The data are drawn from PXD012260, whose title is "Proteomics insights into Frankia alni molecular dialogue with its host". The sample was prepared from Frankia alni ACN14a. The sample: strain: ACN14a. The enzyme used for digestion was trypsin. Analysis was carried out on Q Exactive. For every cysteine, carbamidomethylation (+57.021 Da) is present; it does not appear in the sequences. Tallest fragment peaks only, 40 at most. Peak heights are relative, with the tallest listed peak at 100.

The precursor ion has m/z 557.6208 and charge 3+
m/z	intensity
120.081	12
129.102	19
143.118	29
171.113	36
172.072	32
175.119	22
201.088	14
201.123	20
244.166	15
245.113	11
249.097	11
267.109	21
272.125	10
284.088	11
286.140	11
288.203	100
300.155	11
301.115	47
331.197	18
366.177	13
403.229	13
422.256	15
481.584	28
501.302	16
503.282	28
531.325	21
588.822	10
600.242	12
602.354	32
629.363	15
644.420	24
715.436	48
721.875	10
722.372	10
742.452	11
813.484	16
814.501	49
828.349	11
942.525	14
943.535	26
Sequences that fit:
* VEHEAFDAQLKDLR (99%)
Modified residues: none
Molecular formula: C73H115N21O24
Mass error: -1.1 ppm
Intensity explained: 33%
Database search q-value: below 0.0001
Measured neutral mass: 1669.841 Da
Residues whose order the peaks leave open: V1-E2, A5-D7, A8-L10
Interpreted peaks: F immonium 120.081 | y1 175.119 | a2 201.123 | y2 288.203 | b3 366.177 | y3 403.229 | y7++ 422.256 | y12+++ 481.584 | y4 531.325 | y10++ 588.822 | y12++ 721.875 | y12++ isotope 722.372 | b7 828.349
Probable co-eluting peptide: VAEAIQGLSPK (2+), giving b2 171.113 | y2 244.166 | b3 300.155 | y3 331.197 | y5 501.302 | y6 629.363 | y8 813.484 | y9 942.525